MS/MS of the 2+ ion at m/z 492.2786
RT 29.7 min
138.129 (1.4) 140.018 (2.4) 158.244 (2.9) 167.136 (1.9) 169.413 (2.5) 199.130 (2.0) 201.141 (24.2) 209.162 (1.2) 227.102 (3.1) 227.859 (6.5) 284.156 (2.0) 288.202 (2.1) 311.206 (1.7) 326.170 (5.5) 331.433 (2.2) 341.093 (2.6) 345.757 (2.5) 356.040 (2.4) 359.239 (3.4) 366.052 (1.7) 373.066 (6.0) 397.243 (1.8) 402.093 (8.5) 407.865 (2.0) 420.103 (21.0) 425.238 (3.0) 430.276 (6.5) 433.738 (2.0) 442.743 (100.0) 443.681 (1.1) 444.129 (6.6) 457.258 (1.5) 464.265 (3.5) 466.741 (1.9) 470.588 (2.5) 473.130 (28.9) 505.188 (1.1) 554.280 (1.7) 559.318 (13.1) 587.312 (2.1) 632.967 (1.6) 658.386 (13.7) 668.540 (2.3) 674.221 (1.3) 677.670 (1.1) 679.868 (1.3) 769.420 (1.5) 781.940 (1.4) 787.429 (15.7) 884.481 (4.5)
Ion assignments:
ion	m/z
y2	288.202
y3	359.239
y4	430.276
y5	559.318
y6	658.386
y7	787.429
y8	884.481
y8++	442.743
b3	326.170
b4	425.238
b5	554.280
y7-H2O	769.420
y8-H2O++	433.738
a4	397.243
internal-PE	227.102
Likeliest peptide: VPEVEAALR
Match probability: 0.99
Theoretical neutral mass: 982.5447 Da; Backbone bonds with an ion: 7 of 8; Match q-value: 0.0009; Residues whose order the peaks leave open: L8-R9

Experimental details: The biological source of the sample is Bombyx mori. Protease used: trypsin. Mass spectrometer: LTQ Orbitrap.